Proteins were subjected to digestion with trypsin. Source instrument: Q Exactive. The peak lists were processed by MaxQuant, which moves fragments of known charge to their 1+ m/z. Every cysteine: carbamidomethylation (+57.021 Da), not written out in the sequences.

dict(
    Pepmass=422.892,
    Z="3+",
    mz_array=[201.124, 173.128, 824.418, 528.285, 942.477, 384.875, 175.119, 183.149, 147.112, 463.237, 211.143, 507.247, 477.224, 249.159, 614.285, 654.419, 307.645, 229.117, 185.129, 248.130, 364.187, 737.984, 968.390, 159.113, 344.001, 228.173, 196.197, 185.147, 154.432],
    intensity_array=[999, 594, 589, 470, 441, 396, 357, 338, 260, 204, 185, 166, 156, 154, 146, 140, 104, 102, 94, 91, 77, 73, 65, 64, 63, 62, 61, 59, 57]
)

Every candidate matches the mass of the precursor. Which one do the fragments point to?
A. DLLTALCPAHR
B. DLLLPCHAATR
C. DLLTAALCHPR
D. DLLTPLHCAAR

Option D.

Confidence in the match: near certain
Explained peaks: {"y1": 175.119, "internal PL-28": 183.149, "a2": 201.124, "internal PL": 211.143, "b2": 229.117, "y5(2+)": 307.645, "y6(2+)": 364.187, "y8(2+)": 463.237, "y4": 477.224, "y5": 614.285, "y7": 824.418}